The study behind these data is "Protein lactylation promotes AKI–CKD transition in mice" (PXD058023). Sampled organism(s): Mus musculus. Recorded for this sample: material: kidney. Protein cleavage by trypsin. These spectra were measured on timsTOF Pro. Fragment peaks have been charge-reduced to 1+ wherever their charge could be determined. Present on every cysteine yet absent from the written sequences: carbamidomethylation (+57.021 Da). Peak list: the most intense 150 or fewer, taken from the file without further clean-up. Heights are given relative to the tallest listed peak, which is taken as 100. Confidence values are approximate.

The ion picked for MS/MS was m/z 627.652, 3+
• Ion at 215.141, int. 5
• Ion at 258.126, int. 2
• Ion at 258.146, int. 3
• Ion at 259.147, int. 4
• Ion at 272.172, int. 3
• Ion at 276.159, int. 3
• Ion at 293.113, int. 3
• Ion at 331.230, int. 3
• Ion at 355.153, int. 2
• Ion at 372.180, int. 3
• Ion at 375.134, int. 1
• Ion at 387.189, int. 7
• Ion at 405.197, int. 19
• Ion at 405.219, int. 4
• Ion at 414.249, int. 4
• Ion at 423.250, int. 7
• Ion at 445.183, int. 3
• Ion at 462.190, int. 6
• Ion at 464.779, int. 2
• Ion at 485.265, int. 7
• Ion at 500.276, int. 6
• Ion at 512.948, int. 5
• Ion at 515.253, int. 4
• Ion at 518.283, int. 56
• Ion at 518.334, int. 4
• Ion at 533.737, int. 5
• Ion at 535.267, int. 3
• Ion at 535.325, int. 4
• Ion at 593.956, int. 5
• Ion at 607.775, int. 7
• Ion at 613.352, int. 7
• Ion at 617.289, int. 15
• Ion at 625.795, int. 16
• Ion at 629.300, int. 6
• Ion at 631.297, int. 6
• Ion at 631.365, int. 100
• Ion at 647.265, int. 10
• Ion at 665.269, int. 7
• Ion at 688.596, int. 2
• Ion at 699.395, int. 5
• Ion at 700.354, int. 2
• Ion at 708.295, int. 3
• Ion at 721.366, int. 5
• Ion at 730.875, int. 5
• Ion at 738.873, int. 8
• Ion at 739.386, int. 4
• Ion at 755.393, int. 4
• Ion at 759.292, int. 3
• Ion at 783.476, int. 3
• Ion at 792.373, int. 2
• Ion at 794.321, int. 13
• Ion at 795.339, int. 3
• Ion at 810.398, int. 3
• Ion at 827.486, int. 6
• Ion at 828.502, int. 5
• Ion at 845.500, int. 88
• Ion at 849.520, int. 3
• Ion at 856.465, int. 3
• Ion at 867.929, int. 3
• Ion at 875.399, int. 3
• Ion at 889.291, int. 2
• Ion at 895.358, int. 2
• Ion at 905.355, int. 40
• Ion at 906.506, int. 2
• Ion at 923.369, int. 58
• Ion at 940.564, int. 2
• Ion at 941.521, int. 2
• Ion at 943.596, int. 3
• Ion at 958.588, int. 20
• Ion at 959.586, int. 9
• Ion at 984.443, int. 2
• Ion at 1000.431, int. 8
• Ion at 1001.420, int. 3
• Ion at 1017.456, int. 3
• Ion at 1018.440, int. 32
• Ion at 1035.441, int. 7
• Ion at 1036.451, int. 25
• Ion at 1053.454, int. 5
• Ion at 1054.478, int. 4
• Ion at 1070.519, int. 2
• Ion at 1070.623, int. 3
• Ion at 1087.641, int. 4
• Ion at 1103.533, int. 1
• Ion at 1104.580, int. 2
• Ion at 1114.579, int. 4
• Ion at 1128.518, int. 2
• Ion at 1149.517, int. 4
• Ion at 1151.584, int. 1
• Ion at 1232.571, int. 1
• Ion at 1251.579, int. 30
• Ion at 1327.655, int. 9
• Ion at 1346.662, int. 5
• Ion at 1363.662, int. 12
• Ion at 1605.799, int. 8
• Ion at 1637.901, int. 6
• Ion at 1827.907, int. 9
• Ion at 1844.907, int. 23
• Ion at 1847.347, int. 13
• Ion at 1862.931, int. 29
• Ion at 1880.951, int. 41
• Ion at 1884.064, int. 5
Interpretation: EDKYEEEIK[+86.0368]LLEEK
ID confidence: 0.90
Could also be: none
Mods: hydroxyisobutyrylation on K9; Chemical formula: C83H133N17O32; Theoretical neutral mass: 1879.9303 Da; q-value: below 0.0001; Protein: Tropomyosin beta chain (Tpm2, P58774); Location: 218-231; Protein's organism: Mus musculus
Fragment ions: 258.146 (y2-18); 276.159 (y2); 293.113 (YE internal); 372.180 (EEI internal); 387.189 (y3-18); 405.197 (y3); 414.249 (y6-18^2); 423.250 (y6^2); 462.190 (b7^2); 485.265 (LLEE internal); 500.276 (y4-18); 518.283 (y4); 613.352 (y5-18); 617.289 (b9-17^2); 625.795 (b9^2); 631.365 (y5); 647.265 (b5-18); 665.269 (b5); 738.873 (b11^2); 794.321 (b6); 827.486 (y6-18); 845.500 (y6); 867.929 (b13^2); 905.355 (b7-18); 923.369 (b7); 940.564 (y7-18); 958.588 (y7); 959.586 (y7 iso1); 1018.440 (b8-18); 1036.451 (b8); 1070.623 (y8-17); 1087.641 (y8); 1232.571 (b9-18); 1346.662 (b10-17); 1363.662 (b10); 1605.799 (b12); 1880.951 (precursor)